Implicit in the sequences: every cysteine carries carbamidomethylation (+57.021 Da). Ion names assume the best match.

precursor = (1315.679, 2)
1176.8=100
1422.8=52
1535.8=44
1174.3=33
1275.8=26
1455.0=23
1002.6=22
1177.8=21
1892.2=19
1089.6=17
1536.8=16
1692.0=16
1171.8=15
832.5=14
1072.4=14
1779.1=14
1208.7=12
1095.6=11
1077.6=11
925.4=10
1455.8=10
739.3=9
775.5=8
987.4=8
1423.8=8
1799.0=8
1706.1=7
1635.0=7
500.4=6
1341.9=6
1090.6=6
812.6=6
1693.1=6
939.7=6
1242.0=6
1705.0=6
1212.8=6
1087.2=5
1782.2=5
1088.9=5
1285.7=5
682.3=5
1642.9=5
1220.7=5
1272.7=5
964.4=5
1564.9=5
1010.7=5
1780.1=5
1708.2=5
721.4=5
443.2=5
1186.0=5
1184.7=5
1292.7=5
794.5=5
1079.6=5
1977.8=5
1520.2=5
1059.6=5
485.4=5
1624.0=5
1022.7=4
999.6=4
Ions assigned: 443.2 [y4+], 500.4 [y5+], 721.4 [b8-H2O+], 739.3 [b8+], 775.5 [y8+], 832.5 [y9+], 939.7 [b10+], 1002.6 [y11+], 1077.6 [b12-H2O+], 1089.6 [y12+], 1090.6 [y12+ 13C], 1095.6 [b12+], 1174.3 [y25++], 1176.8 [y13+], 1177.8 [y13+ 13C], 1208.7 [b13+], 1275.8 [y14+], 1422.8 [y15+], 1423.8 [y15+ 13C], 1455.0 [b15+], 1455.8 [b15+ 13C], 1535.8 [y16+], 1536.8 [y16+ 13C], 1635.0 [y17+], 1692.0 [y18+], 1693.1 [y18+ 13C], 1779.1 [y19+], 1780.1 [y19+ 13C], 1799.0 [b19+], 1892.2 [y20+]
Suggested sequence: LGIPADGDLSGVLFVSSGLGGMSGAQPK (confidence 99%)
Formula: C115H188N30O38S

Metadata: Sample organism: Cutibacterium granulosum DSM 20700. The protease here was trypsin. For these measurements the instrument was Orbitrap Fusion Lumos and fragmentation was done by CID. Fragment tolerance: 0.5 m/z.